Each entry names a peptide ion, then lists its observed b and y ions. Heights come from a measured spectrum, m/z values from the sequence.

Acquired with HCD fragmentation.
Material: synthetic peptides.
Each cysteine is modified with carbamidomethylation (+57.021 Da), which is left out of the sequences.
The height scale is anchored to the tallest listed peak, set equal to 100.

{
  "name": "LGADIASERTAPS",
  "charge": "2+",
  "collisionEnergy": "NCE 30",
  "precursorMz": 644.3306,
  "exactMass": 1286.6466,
  "mz_values": [171.113,203.103,242.150,274.140,357.177,457.241,470.261,507.764,531.289,541.298,543.283,591.809,660.331,747.363,818.400,913.474,931.484,1014.521,1046.511,1085.559,1117.548,1174.570],
  "intensity_values": [21.0,65.0,13.0,3.0,49.0,2.0,10.0,2.0,6.0,3.0,3.0,2.0,8.0,47.0,100.0,2.0,20.0,5.0,18.0,37.0,7.0,12.0],
  "label": ["b(2)","y(2)","b(3)","y(3)","b(4)","b(9)^2","b(5)","b(10)^2","y(5)","b(6)","b(11)^2","b(12)^2","y(6)","y(7)","y(8)","b(9)","y(9)","b(10)","y(10)","b(11)","y(11)","y(12)"]
}

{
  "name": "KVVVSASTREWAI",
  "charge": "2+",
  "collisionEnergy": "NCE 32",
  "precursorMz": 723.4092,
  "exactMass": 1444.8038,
  "mz_values": [132.102,203.139,228.171,327.239,389.218,426.307,513.340,529.304,584.377,622.343,657.862,674.362,775.410,862.442,933.479,1020.511,1057.600,1119.579,1218.648,1317.716],
  "intensity_values": [3.6,5.4,30.4,41.1,1.8,25.0,5.4,7.1,5.4,14.3,19.6,3.6,7.1,25.0,32.1,100.0,3.6,76.8,82.1,17.9],
  "label": ["y(1)","y(2)","b(2)","b(3)","y(3)","b(4)","b(5)","b(10)^2","b(6)","b(11)^2","b(12)^2","y(5)","y(6)","y(7)","y(8)","y(9)","b(10)","y(10)","y(11)","y(12)"]
}

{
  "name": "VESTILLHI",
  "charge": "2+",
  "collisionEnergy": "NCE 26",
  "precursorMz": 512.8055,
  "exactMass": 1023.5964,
  "mz_values": [132.102,229.118,269.161,382.245,495.329,608.413,709.461,796.493,925.535],
  "intensity_values": [10.0,65.0,24.0,13.0,17.0,15.0,15.0,100.0,19.0],
  "label": ["y(1)","b(2)","y(2)","y(3)","y(4)","y(5)","y(6)","y(7)","y(8)"]
}

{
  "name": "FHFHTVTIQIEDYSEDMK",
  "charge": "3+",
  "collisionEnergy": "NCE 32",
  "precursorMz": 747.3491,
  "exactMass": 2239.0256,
  "mz_values": [147.113,278.153,285.135,335.658,393.180,432.203,435.716,492.259,522.223,556.288,609.255,612.830,670.310,769.378,772.318,870.426,887.345,983.510,1016.388,1111.568,1129.472],
  "intensity_values": [54.8,54.8,54.8,13.7,39.7,26.0,39.7,23.3,17.8,54.8,41.1,16.4,31.5,27.4,58.9,31.5,78.1,37.0,100.0,32.9,97.3],
  "label": ["y(1)","y(2)","b(2)","b(5)^2","y(3)","b(3)","b(7)^2","b(8)^2","y(4)","b(9)^2","y(5)","b(10)^2","b(5)","b(6)","y(6)","b(7)","y(7)","b(8)","y(8)","b(9)","y(9)"]
}

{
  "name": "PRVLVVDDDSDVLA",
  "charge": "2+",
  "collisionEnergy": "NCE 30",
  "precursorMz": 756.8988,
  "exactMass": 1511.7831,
  "mz_values": [203.139,254.161,353.230,390.242,447.756,466.314,505.269,548.785,565.382,606.299,655.833,664.450,712.375,779.477,894.504,1009.531,1096.563,1211.590,1310.659],
  "intensity_values": [26.0,2.0,2.0,2.0,3.0,7.0,10.0,5.0,18.0,100.0,9.0,15.0,1.0,10.0,4.0,5.0,3.0,69.0,31.0],
  "label": ["y(2)","b(2)","b(3)","b(7)^2","b(8)^2","b(4)","b(9)^2","b(10)^2","b(5)","b(11)^2","b(12)^2","b(6)","b(13)^2","b(7)","b(8)","b(9)","b(10)","b(11)","b(12)"]
}

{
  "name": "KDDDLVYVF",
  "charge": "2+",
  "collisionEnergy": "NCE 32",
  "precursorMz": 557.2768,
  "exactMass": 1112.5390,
  "mz_values": [166.086,244.129,265.155,359.156,425.203,474.183,587.267,686.336,849.399,948.467],
  "intensity_values": [79.0,5.0,25.0,5.0,1.0,9.0,20.0,100.0,98.0,22.0],
  "label": ["y(1)","b(2)","y(2)","b(3)","b(7)^2","b(4)","b(5)","b(6)","b(7)","b(8)"]
}

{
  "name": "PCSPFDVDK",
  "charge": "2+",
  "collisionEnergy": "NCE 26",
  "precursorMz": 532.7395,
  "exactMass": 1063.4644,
  "mz_values": [147.113,258.091,262.140,345.123,360.682,361.208,404.198,476.235,484.213,589.244,623.304,704.271,720.356,803.339,807.388,918.366,967.419],
  "intensity_values": [16.0,66.0,20.0,28.0,2.0,24.0,1.0,6.0,7.0,4.0,4.0,23.0,44.0,5.0,100.0,12.0,52.0],
  "label": ["y(1)","b(2)","y(2)","b(3)","y(6)^2","y(3)","y(7)^2","y(4)","y(8)^2","b(5)","y(5)","b(6)","y(6)","b(7)","y(7)","b(8)","y(8)"]
}

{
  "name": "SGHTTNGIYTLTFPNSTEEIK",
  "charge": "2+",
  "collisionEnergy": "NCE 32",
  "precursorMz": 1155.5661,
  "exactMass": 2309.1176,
  "mz_values": [147.113,260.197,282.120,383.167,389.239,484.215,518.282,598.258,619.330,655.279,706.362,768.363,820.405,917.457,931.427,1032.474,1064.526,1083.539,1145.559,1165.573,1246.606,1278.658,1379.705,1393.675,1542.769,1712.874,1826.917,1927.965],
  "intensity_values": [8.0,17.0,42.0,31.0,5.0,12.0,9.0,10.0,10.0,27.0,12.0,37.0,4.0,100.0,21.0,9.0,34.0,4.0,7.0,32.0,7.0,15.0,19.0,10.0,24.0,6.0,6.0,4.0],
  "label": ["y(1)","y(2)","b(3)","b(4)","y(3)","b(5)","y(4)","b(6)","y(5)","b(7)","y(6)","b(8)","y(7)","y(8)","b(9)","b(10)","y(9)","y(19)^2","b(11)","y(10)","b(12)","y(11)","y(12)","b(13)","y(13)","y(15)","y(16)","y(17)"]
}

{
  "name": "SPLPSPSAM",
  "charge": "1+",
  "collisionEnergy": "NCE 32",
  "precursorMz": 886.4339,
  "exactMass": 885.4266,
  "mz_values": [150.058,185.092,221.095,298.176,308.127,395.229,405.180,482.261,492.212,589.265,702.349,737.383,799.402],
  "intensity_values": [2.0,29.0,5.0,17.0,5.0,9.0,100.0,14.0,14.0,73.0,8.0,4.0,2.0],
  "label": ["y(1)","b(2)","y(2)","b(3)","y(3)","b(4)","y(4)","b(5)","y(5)","y(6)","y(7)","b(8)","y(8)"]
}

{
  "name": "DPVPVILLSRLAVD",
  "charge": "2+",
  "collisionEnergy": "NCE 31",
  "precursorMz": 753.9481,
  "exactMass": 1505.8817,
  "mz_values": [213.087,233.113,304.150,312.155,409.208,417.234,508.277,545.835,573.336,598.374,602.377,621.361,637.895,660.367,734.445,773.452,847.529,886.536,999.620,1090.662,1098.688,1195.741,1274.783,1294.809],
  "intensity_values": [42.0,6.0,1.0,40.0,5.0,1.0,4.0,1.0,4.0,9.0,3.0,3.0,1.0,17.0,2.0,23.0,1.0,28.0,29.0,1.0,9.0,100.0,3.0,3.0],
  "label": ["b(2)","y(2)","y(3)","b(3)","b(4)","y(4)","b(5)","b(10)^2","y(5)","y(11)^2","b(11)^2","b(6)","b(12)^2","y(6)","b(7)","y(7)","b(8)","y(8)","y(9)","b(10)","y(10)","y(11)","b(12)","y(12)"]
}

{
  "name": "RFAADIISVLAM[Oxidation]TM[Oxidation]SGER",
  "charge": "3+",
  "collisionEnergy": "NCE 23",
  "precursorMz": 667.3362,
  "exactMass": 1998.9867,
  "mz_values": [175.119,361.183,394.227,437.743,448.215,457.689,487.277,514.231,543.819,579.338,595.250,607.281,652.855,674.362,696.298,703.379,776.897,787.446,843.333,874.478,914.371,973.547,1027.455,1086.631,1157.668],
  "intensity_values": [9.1,9.1,9.1,22.7,18.2,22.7,27.3,31.8,50.0,31.8,22.7,9.1,13.6,22.7,31.8,9.1,13.6,22.7,59.1,22.7,100.0,59.1,45.5,18.2,9.1],
  "label": ["y(1)","y(3)","b(7)^2","b(8)^2","y(4)","y(8)^2","b(9)^2","y(9)^2","b(10)^2","b(11)^2","y(5)","y(11)^2","b(12)^2","b(6)","y(6)","b(13)^2","b(14)^2","b(7)","y(7)","b(8)","y(8)","b(9)","y(9)","b(10)","b(11)"]
}